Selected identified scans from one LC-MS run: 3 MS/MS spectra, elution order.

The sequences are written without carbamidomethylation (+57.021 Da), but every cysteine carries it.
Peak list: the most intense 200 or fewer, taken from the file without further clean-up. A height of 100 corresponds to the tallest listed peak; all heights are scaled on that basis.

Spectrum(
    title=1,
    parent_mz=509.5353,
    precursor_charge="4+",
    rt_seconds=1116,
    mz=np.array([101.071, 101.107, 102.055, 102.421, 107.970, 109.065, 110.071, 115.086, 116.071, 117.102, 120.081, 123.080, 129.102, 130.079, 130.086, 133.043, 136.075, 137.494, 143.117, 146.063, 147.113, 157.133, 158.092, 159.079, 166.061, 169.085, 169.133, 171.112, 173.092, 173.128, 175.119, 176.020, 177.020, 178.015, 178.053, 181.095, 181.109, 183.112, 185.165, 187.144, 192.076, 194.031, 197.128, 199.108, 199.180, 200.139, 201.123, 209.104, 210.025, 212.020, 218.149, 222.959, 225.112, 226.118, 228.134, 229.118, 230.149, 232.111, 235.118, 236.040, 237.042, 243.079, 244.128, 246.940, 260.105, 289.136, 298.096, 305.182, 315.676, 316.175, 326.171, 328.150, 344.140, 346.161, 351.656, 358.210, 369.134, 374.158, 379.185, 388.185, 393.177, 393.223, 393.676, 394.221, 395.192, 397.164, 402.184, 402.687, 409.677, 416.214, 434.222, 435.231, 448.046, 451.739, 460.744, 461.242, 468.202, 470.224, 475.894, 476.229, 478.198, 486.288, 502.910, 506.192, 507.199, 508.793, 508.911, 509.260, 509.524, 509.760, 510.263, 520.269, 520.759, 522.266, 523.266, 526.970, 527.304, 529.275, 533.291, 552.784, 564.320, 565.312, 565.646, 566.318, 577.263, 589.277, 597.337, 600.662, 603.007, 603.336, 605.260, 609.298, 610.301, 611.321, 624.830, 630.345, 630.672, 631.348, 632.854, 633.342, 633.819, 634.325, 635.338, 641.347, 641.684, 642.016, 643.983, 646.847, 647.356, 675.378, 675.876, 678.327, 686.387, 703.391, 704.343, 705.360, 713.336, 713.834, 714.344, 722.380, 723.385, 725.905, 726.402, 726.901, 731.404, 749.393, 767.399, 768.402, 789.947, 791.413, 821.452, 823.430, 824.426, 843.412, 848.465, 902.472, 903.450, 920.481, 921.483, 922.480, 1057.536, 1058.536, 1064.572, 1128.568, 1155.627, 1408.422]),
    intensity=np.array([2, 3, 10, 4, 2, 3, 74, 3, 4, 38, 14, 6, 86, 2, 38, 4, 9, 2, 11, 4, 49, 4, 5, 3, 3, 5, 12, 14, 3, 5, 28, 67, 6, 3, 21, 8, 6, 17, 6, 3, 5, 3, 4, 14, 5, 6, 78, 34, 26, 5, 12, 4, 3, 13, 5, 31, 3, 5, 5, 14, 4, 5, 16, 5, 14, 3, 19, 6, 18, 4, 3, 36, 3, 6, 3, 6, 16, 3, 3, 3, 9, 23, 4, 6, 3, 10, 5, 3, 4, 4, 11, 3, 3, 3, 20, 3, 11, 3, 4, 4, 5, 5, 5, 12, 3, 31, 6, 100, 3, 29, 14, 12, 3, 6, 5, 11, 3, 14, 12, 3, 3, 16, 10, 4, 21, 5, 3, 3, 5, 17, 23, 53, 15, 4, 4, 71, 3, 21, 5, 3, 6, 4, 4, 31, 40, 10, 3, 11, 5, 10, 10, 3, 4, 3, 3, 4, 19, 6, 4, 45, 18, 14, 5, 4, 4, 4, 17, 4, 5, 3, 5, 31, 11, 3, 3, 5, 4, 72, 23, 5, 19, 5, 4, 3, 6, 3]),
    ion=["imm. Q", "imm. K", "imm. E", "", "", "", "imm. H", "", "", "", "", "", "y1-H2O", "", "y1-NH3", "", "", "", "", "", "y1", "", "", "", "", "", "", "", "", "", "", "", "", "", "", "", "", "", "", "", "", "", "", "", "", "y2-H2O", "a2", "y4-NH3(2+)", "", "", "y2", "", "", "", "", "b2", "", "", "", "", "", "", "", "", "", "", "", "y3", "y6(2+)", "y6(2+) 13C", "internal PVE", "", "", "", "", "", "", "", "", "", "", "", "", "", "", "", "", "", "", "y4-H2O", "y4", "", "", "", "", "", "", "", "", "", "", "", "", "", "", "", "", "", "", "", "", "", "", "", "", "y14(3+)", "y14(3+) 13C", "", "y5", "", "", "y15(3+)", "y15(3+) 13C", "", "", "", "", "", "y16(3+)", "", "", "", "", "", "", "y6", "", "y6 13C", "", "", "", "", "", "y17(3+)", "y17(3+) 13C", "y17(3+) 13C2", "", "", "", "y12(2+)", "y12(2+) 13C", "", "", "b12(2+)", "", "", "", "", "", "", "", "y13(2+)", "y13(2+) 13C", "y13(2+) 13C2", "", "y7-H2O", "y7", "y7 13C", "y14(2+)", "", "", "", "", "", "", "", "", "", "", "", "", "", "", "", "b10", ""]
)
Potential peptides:
1) IDIDKTKVQNIHPVESAK (confidence 0.99)
Calculated monoisotopic mass: 2034.1110 Da
Protein: Nucleobindin-2 (NUCB2, P80303)

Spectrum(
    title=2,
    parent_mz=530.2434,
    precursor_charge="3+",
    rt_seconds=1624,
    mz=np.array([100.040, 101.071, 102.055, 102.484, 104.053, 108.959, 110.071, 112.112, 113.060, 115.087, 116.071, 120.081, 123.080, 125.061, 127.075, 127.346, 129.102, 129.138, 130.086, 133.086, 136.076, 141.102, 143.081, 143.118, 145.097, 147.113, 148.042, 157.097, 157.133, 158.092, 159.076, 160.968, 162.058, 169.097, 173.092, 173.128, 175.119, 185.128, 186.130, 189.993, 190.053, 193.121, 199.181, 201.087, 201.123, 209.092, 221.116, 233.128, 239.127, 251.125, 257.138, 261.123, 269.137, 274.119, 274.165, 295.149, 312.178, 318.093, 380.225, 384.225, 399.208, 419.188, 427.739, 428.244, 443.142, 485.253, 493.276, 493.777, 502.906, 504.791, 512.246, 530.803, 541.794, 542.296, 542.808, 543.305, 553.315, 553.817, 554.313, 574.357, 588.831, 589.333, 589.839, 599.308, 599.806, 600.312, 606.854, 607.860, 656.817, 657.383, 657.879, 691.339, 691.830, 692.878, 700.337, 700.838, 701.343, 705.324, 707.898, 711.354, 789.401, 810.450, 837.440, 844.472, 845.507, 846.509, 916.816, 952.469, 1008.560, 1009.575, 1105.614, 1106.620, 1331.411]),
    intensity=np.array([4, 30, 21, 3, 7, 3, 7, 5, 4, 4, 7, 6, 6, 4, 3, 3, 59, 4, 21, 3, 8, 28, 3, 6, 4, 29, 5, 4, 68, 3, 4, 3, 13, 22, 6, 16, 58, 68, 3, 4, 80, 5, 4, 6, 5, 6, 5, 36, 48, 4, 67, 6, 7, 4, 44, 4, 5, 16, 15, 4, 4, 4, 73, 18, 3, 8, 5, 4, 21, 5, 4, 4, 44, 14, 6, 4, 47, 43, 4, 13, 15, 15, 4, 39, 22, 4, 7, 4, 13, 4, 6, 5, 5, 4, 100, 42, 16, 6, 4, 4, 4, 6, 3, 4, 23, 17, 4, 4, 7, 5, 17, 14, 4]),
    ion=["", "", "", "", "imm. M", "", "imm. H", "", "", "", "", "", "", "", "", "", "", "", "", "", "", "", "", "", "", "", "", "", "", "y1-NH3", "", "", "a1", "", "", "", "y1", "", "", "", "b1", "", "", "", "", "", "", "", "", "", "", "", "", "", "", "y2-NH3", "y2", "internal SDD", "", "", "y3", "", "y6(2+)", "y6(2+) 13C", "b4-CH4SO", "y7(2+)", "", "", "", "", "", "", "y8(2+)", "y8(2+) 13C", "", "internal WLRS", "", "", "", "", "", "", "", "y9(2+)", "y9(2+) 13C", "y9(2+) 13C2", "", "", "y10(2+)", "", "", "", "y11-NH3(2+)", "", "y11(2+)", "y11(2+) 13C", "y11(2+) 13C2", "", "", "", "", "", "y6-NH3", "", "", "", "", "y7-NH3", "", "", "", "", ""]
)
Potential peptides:
1) (+42.01)-M(+15.99)SDDIDWLRSHR (confidence 0.99)
Calculated monoisotopic mass: 1587.7100 Da
Protein: A-kinase anchor protein 4 (AKAP4, Q5JQC9)

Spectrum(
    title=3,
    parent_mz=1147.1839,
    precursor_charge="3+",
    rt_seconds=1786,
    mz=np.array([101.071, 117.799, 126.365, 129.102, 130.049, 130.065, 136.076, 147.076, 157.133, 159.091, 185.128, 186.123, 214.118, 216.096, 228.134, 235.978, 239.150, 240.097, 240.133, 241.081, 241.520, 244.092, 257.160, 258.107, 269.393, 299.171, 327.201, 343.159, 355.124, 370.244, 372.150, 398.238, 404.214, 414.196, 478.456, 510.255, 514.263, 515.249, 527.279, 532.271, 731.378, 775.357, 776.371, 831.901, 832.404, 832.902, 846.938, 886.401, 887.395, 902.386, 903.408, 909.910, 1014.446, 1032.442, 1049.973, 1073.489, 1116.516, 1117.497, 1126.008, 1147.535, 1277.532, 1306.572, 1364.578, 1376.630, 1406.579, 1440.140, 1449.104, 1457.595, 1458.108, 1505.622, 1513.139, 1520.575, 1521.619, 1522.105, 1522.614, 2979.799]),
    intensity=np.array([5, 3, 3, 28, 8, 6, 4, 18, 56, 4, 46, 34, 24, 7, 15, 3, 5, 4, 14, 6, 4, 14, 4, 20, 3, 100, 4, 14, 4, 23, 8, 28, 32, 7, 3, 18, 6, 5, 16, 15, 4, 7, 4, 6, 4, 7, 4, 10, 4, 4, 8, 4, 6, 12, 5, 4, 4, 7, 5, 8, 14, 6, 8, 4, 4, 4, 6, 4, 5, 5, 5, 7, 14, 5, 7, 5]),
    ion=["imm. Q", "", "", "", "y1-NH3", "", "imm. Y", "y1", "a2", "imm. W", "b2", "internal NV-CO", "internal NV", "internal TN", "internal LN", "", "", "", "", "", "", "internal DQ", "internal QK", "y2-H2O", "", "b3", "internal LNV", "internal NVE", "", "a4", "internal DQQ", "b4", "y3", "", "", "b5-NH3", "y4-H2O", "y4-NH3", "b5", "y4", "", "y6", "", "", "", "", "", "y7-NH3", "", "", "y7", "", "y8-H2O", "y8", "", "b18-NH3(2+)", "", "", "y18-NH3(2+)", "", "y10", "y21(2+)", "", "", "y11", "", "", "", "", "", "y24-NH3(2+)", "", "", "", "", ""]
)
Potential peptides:
1) ALNVEWDTDQQKTNYINENMEQNEQKEQ (confidence 0.90)
Calculated monoisotopic mass: 3438.5270 Da
Protein: Leucine-rich repeat-containing protein 37B (LRRC37B, Q96QE4)

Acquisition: Taxon: Homo sapiens. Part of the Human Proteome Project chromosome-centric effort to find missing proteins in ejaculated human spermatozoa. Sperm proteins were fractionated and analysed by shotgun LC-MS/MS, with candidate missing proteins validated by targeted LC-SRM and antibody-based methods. Experimental condition: material: ejaculated spermatozoa. Which fragmentation method? HCD.